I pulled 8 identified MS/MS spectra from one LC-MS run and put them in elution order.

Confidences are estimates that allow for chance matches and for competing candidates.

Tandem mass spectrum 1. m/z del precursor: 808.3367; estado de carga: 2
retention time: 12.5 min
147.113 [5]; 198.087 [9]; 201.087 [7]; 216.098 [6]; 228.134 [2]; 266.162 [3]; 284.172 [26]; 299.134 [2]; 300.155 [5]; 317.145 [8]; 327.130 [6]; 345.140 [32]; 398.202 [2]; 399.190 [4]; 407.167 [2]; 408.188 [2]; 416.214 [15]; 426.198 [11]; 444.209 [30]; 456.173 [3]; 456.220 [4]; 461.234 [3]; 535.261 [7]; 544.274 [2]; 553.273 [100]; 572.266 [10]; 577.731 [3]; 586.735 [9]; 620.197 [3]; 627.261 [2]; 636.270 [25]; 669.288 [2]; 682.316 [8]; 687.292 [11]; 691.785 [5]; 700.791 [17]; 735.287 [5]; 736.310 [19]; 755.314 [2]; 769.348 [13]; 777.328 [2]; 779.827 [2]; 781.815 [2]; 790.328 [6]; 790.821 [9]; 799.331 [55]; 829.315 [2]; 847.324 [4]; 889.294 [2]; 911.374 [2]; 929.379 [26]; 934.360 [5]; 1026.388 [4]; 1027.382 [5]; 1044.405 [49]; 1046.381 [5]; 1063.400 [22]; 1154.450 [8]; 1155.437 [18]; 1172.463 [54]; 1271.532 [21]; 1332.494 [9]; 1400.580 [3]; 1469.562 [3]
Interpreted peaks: y5+ (553.273), p-H2O++ (799.331), y10+ (1172.463), y9+ (1044.405), b4+ (345.140), b5+ (444.209), y2+ (284.172), y8+ (929.379), y11++ (636.270), b10+ (1063.400), y11+ (1271.532), y13++ (736.310), y10-NH3+ (1155.437), y12++ (700.791), a5+ (416.214), y7+ (769.348), b5-H2O+ (426.198), b7+ (687.292), b6+ (572.266), b3-H2O+ (198.087), b13+ (1332.494), y10++ (586.735), y6+ (682.316), a4+ (317.145), y10-H2O+ (1154.450), internal AE (201.087), y5-H2O+ (535.261), b4-H2O+ (327.130), b3+ (216.098), y9-NH3+ (1027.382), internal AEV (300.155), y1+ (147.113), b10-NH3+ (1046.381), y12-H2O++ (691.785), b14++ (735.287), b9+ (934.360), b8+ (847.324), y9-H2O+ (1026.388), y4+ (456.220), b14+ (1469.562), y2-H2O+ (266.162), y12+ (1400.580), y10-H2O++ (577.731), internal PGDH (407.167), b7-H2O+ (669.288), internal VQ (228.134), b8-H2O+ (829.315), y14++ (779.827), y8-H2O+ (911.374), a6+ (544.274), y11-H2O++ (627.261)
Best match: GSAEVQDC[Carbamidomethyl]SEPGDHK
Chance of being right: 0.99

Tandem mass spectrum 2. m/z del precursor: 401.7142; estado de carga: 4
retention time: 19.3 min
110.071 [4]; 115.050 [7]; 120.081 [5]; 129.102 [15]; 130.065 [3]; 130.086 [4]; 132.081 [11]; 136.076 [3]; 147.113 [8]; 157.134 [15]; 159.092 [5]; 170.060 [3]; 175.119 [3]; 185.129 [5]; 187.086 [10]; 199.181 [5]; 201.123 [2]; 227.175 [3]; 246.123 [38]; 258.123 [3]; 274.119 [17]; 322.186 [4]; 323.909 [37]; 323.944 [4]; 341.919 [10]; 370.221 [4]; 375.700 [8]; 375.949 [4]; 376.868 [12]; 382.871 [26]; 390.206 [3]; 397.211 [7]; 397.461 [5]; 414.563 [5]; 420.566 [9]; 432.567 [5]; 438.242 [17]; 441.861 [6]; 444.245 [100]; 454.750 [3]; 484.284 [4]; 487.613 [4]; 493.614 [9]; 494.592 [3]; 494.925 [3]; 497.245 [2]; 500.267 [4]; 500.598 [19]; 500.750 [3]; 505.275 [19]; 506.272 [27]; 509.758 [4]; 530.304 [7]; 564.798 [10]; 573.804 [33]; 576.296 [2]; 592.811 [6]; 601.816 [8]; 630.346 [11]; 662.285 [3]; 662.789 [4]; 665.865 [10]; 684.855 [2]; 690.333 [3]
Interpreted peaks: y12+++ (444.245), a2+ (246.123), y10++ (573.804), y13+++ (506.272), y10+++ (382.871), y9++ (505.275), b2+ (274.119), y1-H2O+ (129.102), internal AI-CO (157.134), y11++ (630.346), y10-H2O++ (564.798), y12++ (665.865), y11+++ (420.566), y1+ (147.113), p-H2O++++ (397.211), immonium W (159.092), internal AI (185.129), p-NH3++++ (397.461), internal AIH (322.186), immonium H (110.071), y1-NH3+ (130.086), immonium Y (136.076), y8++ (454.750), internal WA (258.123)
Best match: SWAIHTGRYKAGEK
Chance of being right: 0.99

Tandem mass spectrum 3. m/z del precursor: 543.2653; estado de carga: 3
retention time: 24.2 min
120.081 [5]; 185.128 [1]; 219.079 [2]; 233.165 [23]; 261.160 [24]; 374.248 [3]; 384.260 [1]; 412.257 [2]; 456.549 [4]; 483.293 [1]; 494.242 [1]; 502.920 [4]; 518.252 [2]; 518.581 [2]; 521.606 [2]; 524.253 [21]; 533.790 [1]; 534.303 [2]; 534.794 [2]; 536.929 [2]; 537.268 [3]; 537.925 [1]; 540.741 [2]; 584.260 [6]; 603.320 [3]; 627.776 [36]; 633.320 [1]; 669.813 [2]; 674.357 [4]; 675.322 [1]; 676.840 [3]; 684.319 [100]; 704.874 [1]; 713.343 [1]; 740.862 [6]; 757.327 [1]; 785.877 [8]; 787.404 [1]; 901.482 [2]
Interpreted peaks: y13++ (684.319), y12++ (627.776), b2+ (261.160), a2+ (233.165), y14++ (740.862), y11++ (584.260), immonium F (120.081), y13+++ (456.549), b3+ (374.248), y10++ (540.741), y14+++ (494.242), y7+ (757.327)
Best match: FLISSSVHGSDEHGR
Chance of being right: 0.90

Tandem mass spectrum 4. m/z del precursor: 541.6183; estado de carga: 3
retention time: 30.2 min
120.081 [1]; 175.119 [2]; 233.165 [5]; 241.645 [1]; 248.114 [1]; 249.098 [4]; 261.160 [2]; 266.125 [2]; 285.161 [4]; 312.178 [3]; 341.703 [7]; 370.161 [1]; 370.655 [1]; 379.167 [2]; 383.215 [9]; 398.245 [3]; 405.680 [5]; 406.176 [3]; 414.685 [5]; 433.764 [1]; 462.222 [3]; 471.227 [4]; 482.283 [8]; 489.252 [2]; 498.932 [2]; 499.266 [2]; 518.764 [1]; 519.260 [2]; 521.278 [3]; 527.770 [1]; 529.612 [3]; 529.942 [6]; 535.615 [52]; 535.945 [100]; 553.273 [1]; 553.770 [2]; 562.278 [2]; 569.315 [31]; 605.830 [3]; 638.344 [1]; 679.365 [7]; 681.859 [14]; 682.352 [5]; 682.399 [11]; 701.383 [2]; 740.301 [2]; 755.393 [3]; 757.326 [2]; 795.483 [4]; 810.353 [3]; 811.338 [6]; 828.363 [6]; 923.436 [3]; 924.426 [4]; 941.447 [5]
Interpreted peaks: p-NH3+++ (535.945), p-H2O+++ (535.615), y5+ (569.315), y6+ (682.399), y3+ (383.215), y4+ (482.283), y12++ (679.365), y6++ (341.703), b7+ (828.363), b7-NH3+ (811.338), b7++ (414.685), b8+ (941.447), b7-H2O++ (405.680), b8-NH3+ (924.426), y5++ (285.161), b2-NH3+ (249.098), y7+ (795.483), b8++ (471.227), y11++ (605.830), b7-NH3++ (406.176), b8-H2O++ (462.222), b7-H2O+ (810.353), y2+ (312.178), y7++ (398.245), b8-H2O+ (923.436), b6-NH3+ (740.301), b10-H2O++ (562.278), b6++ (379.167), y1+ (175.119), y13+++ M+1 (499.266), y13+++ (498.932), b6+ (757.326), b9-NH3++ (519.260), b2+ (266.125), b9-H2O++ (518.764), b6-H2O++ (370.161), immonium F (120.081), b6-NH3++ (370.655), y4++ (241.645), b9++ (527.770), y8++ (433.764), b2-H2O+ (248.114)
Best match: QHFSQEALLSVAHR
Chance of being right: 0.99

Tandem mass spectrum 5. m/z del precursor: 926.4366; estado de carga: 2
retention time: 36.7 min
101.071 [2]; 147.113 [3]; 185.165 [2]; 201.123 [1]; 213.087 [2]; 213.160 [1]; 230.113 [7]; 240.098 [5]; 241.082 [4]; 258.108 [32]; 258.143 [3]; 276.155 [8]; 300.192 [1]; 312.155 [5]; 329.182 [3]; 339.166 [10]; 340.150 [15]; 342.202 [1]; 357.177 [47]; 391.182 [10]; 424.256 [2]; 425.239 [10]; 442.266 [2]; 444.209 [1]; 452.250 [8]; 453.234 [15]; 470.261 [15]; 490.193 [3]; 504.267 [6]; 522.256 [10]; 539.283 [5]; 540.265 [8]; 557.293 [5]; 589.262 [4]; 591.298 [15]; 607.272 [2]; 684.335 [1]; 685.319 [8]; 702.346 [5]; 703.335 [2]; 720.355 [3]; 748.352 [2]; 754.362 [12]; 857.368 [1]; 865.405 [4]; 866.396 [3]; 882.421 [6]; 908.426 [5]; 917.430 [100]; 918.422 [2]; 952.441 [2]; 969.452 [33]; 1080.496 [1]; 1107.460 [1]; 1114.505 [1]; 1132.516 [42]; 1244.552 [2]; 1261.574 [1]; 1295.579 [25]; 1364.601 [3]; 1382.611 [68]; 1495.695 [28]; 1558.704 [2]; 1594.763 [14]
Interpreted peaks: p-H2O++ (917.430), y11+ (1382.611), b3+ (357.177), y9+ (1132.516), y8+ (969.452), b2+ (258.108), y12+ (1495.695), y10+ (1295.579), b4-NH3+ (453.234), b4+ (470.261), b3-NH3+ (340.150), y5+ (591.298), y13+ (1594.763), y6+ (754.362), b3-H2O+ (339.166), y3+ (391.182), b4-H2O+ (452.250), y2+ (276.155), b5-NH3+ (540.265), a2+ (230.113), y7+ (882.421), y4+ (504.267), b2-H2O+ (240.098), b6-H2O+ (702.346), b5+ (557.293), b5-H2O+ (539.283), b2-NH3+ (241.082), b7-H2O+ (865.405), b7-NH3+ (866.396), y1+ (147.113), y2-H2O+ (258.143), b6+ (720.355), a3+ (329.182), y11-H2O+ (1364.601), a4+ (442.266), y12++ (748.352), b6-NH3+ (703.335), b13-H2O+ (1558.704), b8-H2O+ (952.441), b10-NH3+ (1244.552), a1+ (101.071), internal VI-CO (185.165), internal IS (201.123), b9-H2O+ (1080.496), internal VI (213.160), internal EVI (342.202), b10+ (1261.574), internal VIS (300.192), y9-H2O+ (1114.505)
Best match: QEVISYYSQYSLDEK
Chance of being right: 0.99

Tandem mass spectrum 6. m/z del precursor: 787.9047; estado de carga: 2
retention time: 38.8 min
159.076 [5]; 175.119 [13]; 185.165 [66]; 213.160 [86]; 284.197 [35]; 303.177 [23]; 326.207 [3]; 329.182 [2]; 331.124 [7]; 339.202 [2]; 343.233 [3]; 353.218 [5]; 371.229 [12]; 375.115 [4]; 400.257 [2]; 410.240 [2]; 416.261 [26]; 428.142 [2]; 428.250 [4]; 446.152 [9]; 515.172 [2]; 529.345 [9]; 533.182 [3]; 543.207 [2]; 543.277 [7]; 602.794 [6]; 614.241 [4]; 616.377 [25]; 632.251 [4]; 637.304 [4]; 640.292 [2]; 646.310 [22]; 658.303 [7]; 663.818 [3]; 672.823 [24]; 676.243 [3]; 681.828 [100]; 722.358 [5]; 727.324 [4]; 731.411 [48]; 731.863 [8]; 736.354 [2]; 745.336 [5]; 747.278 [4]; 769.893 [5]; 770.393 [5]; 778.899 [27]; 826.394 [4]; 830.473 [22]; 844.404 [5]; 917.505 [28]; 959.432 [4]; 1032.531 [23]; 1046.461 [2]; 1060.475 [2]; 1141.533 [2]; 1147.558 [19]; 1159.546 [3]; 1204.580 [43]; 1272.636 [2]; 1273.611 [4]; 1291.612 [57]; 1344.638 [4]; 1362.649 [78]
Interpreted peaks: y13++ (681.828), b2+ (213.160), y13+ (1362.649), a2+ (185.165), y12+ (1291.612), y6+ (731.411), y11+ (1204.580), b3+ (284.197), y8+ (917.505), p-H2O++ (778.899), y3+ (416.261), y5+ (616.377), y13-H2O++ (672.823), y9+ (1032.531), y2+ (303.177), y7+ (830.473), y12++ (646.310), y10+ (1147.558), y1+ (175.119), b4+ (371.229), y4+ (529.345), b7+ (658.303), b6+ (543.277), internal ASGD (331.124), y11++ (602.794), internal AS (159.076), b9+ (844.404), b4-H2O+ (353.218), b8+ (745.336), y14-H2O++ (722.358), b9-H2O+ (826.394), y13-H2O+ (1344.638), b10+ (959.432), internal SGDD (375.115), y12-H2O+ (1273.611), b5+ (428.250), y12-H2O++ (637.304), b8-H2O+ (727.324), b12+ (1159.546), a4+ (343.233), b13+ (1272.636), b12-H2O+ (1141.533), b5-H2O+ (410.240), b7-H2O+ (640.292), b11+ (1046.461), a5+ (400.257)
Best match: LVASGDDSVDSLLQR
Chance of being right: 0.99

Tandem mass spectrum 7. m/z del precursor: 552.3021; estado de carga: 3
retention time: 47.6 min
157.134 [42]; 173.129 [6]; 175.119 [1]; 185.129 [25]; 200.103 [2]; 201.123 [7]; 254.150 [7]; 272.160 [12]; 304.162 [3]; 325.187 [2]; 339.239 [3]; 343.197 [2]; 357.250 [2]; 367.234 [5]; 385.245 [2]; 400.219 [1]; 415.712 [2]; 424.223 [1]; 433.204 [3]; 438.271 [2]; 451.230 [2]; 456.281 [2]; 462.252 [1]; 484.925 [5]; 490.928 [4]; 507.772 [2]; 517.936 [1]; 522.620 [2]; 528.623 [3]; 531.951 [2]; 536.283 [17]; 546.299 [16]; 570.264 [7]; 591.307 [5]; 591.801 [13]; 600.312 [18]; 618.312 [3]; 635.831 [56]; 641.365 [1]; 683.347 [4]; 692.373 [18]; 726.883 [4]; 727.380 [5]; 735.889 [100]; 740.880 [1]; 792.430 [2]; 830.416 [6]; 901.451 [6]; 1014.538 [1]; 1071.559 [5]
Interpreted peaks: y13++ (735.889), y11++ (635.831), a2+ (157.134), b2+ (185.129), y12++ (692.373), y10++ (600.312), y9++ (536.283), p-H2O+++ (546.299), y10-NH3++ (591.801), b3+ (272.160), internal LS (201.123), y4+ (570.264), b3-H2O+ (254.150), internal LS-CO (173.129), y7+ (901.451), y6+ (830.416), y10-H2O++ (591.307), b4-H2O+ (367.234), y9+ (1071.559), y13-NH3++ (727.380), y5+ (683.347), y13+++ (490.928), y13-H2O++ (726.883), y2+ (304.162), y14+++ (528.623), y3+ (433.204), y7++ (451.230), y8++ (507.772), internal AQ (200.103), b5+ (456.281), b4+ (385.245), a4+ (357.250), y6++ (415.712), b5-H2O+ (438.271), y14++ (792.430), y1+ (175.119), y8+ (1014.538), internal SLAQ (400.219), b7+ (641.365)
Best match: ALSLAQGLAFLHEER
Chance of being right: 0.99

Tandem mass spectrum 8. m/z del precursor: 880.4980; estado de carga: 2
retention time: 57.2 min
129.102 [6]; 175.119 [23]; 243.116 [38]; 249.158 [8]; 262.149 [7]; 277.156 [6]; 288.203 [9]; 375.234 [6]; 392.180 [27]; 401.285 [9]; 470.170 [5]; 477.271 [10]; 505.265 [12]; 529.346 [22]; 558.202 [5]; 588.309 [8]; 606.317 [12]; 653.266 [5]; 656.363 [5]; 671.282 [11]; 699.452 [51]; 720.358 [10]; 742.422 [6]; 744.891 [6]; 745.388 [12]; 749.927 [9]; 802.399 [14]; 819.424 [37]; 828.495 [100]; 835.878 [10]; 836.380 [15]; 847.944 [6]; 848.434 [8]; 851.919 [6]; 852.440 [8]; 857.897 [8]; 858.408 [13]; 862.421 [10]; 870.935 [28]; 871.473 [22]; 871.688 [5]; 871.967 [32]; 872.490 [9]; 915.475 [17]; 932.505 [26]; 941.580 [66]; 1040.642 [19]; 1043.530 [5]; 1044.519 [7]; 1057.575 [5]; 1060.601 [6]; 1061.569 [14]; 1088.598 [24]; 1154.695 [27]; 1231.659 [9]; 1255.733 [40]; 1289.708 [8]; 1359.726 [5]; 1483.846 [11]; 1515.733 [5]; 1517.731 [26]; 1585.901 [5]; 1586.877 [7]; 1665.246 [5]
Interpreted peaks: y7+ (828.495), y8+ (941.580), y6+ (699.452), y11+ (1255.733), b7+ (819.424), y10+ (1154.695), b3+ (392.180), b8+ (932.505), y1+ (175.119), y4+ (529.346), y9+ (1040.642), b8-NH3+ (915.475), b9+ (1061.569), b7-NH3+ (802.399), b5+ (606.317), b4+ (505.265), y13+ (1483.846), b6+ (720.358), a4+ (477.271), y2+ (288.203), b11+ (1231.659), y3+ (401.285), a2+ (249.158), b5-H2O+ (588.309), b9-NH3+ (1044.519), y13++ (742.422), b2+ (277.156), b9-H2O+ (1043.530), b14+ (1585.901), b12+ (1359.726)
Best match: IYDITNVLEGIQLIR
Chance of being right: 0.99

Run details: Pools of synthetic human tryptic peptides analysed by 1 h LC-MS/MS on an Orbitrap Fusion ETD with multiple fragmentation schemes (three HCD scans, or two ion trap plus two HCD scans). Sample conditions: run type: standard. Precursors were fragmented using HCD. Origin: chemical peptide synthesis.